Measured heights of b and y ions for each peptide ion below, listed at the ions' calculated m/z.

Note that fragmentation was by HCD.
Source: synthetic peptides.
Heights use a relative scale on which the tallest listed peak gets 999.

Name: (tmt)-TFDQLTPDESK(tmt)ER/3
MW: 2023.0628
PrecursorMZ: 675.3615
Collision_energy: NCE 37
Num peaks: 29
175.119 410 y1
304.162 40 y2
331.218 250 b1
374.729 270 y4(2+)
439.251 999 y5(2+)
478.286 170 b2
496.764 20 y6(2+)
545.291 360 y7(2+)
593.313 969 b3
595.814 120 y8(2+)
652.356 60 y9(2+)
716.386 200 y10(2+)
721.372 779 b4
748.451 80 y4
773.899 50 y11(2+)
834.456 250 b5
847.433 90 y12(2+)
860.962 20 b11(2+)
877.494 140 y5
925.483 130 b12(2+)
935.504 370 b6
992.521 50 y6
1089.574 420 y7
1147.583 120 b8
1190.621 100 y8
1276.626 30 b9
1303.706 40 y9
1546.791 10 y11
1693.859 10 y12

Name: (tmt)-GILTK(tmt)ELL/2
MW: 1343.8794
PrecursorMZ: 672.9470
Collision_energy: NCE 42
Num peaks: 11
287.192 649 b1
400.276 999 b2
486.336 250 b5(2+)
513.360 629 b3
550.858 879 b6(2+)
607.400 250 b7(2+)
614.407 340 b4
731.486 240 y4
832.534 320 y5
945.618 370 y6
1058.702 120 y7

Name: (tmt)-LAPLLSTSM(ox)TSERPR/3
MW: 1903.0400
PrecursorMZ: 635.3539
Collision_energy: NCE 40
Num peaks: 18
175.119 270 y1
214.640 150 y3(2+)
272.172 400 y2
279.161 30 y4(2+)
322.677 150 y5(2+)
343.254 440 b1
373.201 50 y6(2+)
414.291 999 b2
428.273 60 y3
446.719 10 y7(2+)
511.344 120 b3
624.428 829 b4
644.347 50 y5
737.512 180 b5
745.395 80 y6
824.544 60 b6
865.471 10 b14(2+)
925.592 20 b7

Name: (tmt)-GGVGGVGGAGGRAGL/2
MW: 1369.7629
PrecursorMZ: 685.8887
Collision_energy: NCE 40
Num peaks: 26
132.102 210 y1
189.123 240 y2
260.160 100 y3
287.192 440 b1
344.213 799 b2
443.282 490 b3
500.303 390 b4
530.305 170 y6
542.797 60 y14(2+)
556.312 749 b12(2+)
557.324 999 b5
601.342 100 y7
620.341 160 b14(2+)
656.393 709 b6
658.363 180 y8
713.414 400 b7
715.385 450 y9
770.436 789 b8
814.453 160 y10
841.473 460 b9
871.474 150 y11
898.494 260 b10
928.496 759 y12
955.516 280 b11
1027.564 150 y13
1084.586 270 y14

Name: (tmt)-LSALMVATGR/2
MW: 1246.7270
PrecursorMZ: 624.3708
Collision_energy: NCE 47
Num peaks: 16
175.119 440 y1
232.140 120 y2
333.188 100 y3
343.254 250 b1
404.225 110 y4
430.286 330 b2
501.323 679 b3
503.294 80 y5
614.407 999 b4
634.334 90 y6
745.448 549 b5
747.418 50 y7
818.455 60 y8
844.516 100 b6
905.487 170 y9
915.553 30 b7

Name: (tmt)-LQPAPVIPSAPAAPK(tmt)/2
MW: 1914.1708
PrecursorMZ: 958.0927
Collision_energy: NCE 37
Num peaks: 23
343.254 440 b1
376.276 110 y1
471.313 769 b2
473.328 999 y2
484.292 10 y8(2+)
544.366 170 y3
568.366 70 b3
615.403 20 y4
639.403 320 b4
712.456 370 y5
736.456 20 b5
783.493 60 y6
835.524 240 b6
870.525 20 y7
948.608 220 b7
967.577 310 y8
1080.661 40 y9
1132.693 20 b9
1203.730 40 b10
1276.783 50 y11
1371.820 10 b12
1442.857 20 b13
1444.873 30 y13

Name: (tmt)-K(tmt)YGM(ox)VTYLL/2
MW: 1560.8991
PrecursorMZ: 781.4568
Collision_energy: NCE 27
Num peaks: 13
245.186 40 y2
408.249 10 y3
477.778 30 b4(2+)
509.297 10 y4
527.312 100 b5(2+)
577.836 260 b6(2+)
587.428 30 b1
659.367 759 b7(2+)
715.910 999 b8(2+)
954.548 10 b4
1053.617 20 b5
1154.664 20 b6
1317.728 10 b7

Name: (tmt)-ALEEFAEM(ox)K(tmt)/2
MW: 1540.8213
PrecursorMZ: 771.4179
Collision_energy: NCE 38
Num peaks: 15
301.207 999 b1
376.276 450 y1
414.291 559 b2
523.311 70 y2
543.334 659 b3
652.354 50 y3
672.377 719 b4
723.391 50 y4
819.445 450 b5
870.459 40 y5
890.482 430 b6
999.502 30 y6
1019.525 370 b7
1128.544 30 y7
1241.629 20 y8

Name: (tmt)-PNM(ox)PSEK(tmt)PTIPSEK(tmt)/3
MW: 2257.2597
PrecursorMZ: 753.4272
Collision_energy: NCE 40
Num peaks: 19
327.223 10 b1
345.205 10 y4(2+)
376.276 230 y1
441.266 190 b2
505.318 70 y2
588.301 40 b3
592.350 80 y3
629.847 20 b7(2+)
679.426 70 y8(2+)
689.403 999 y4
728.897 20 b9(2+)
743.948 20 y9(2+)
802.487 80 y5
835.990 140 y11(2+)
901.429 20 b6
903.535 30 y6
966.529 20 y13(2+)
1000.588 250 y7
1882.998 20 b13

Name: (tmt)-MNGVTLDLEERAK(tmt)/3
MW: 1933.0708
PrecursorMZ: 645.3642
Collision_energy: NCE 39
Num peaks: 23
302.211 230 y3(2+)
361.211 200 b1
366.732 519 y4(2+)
376.276 999 y1
447.313 320 y2
475.254 100 b2
487.795 999 y6(2+)
532.275 220 b3
601.851 40 y8(2+)
631.344 300 b4
652.375 70 y9(2+)
701.909 40 y10(2+)
730.420 70 y11(2+)
732.391 230 b5
744.390 40 b11(2+)
787.441 150 y12(2+)
845.475 80 b6
861.499 40 y5
960.502 400 b7
974.583 50 y6
1073.586 30 b8
1089.610 30 y7
1303.742 60 y9

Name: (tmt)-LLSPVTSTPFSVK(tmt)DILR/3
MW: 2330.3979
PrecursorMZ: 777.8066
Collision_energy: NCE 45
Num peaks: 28
175.119 500 y1
288.203 70 y2
343.254 809 b1
401.287 500 y3
456.338 549 b2
516.314 70 y4
530.340 20 y7(2+)
543.370 999 b3
603.874 20 y8(2+)
640.423 30 b4
652.400 120 y9(2+)
702.924 20 y10(2+)
739.492 220 b5
796.964 20 y12(2+)
840.539 80 b6
873.572 40 y5
895.025 20 y14(2+)
927.571 50 b7
972.640 30 y6
1028.619 20 b8
1059.672 80 y7
1206.741 60 y8
1272.740 10 b10
1303.794 280 y9
1404.841 30 y10
1491.873 50 y11
1592.921 50 y12
1789.042 20 y14

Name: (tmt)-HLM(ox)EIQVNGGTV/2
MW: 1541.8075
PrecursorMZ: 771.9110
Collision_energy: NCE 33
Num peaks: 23
118.086 20 y1
219.134 180 y2
276.155 10 y3
333.177 10 y4
367.229 110 b1
447.220 60 y5
480.313 130 b2
499.271 999 b6(2+)
546.288 30 y6
548.805 240 b7(2+)
605.826 100 b8(2+)
627.349 120 b3
634.337 180 b9(2+)
662.848 40 b10(2+)
674.347 10 y7
713.372 20 b11(2+)
756.391 300 b4
869.475 549 b5
997.534 519 b6
1096.602 270 b7
1210.645 100 b8
1267.667 20 b9
1324.688 30 b10

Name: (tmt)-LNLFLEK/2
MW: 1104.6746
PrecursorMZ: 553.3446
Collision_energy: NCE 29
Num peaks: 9
147.113 470 y1
276.155 340 y2
389.239 140 y3
457.297 110 b2
536.308 60 y4
570.381 589 b3
717.450 999 b4
830.534 849 b5
959.576 729 b6

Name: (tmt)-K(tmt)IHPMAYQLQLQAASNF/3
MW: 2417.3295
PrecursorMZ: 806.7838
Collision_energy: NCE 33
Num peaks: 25
166.086 40 y1
280.129 90 y2
367.161 40 y3
419.289 160 b3(2+)
438.198 10 y4
467.816 10 b4(2+)
509.235 10 y5
533.336 140 b5(2+)
568.854 250 b6(2+)
587.428 50 b1
650.386 330 b7(2+)
700.512 30 b2
714.415 999 b8(2+)
770.957 659 b9(2+)
834.987 899 b10(2+)
837.571 190 b3
891.529 230 b11(2+)
955.558 110 b12(2+)
991.077 50 b13(2+)
1026.595 20 b14(2+)
1065.664 10 b5
1136.701 40 b6
1299.765 20 b7
1427.823 10 b8
1540.907 10 b9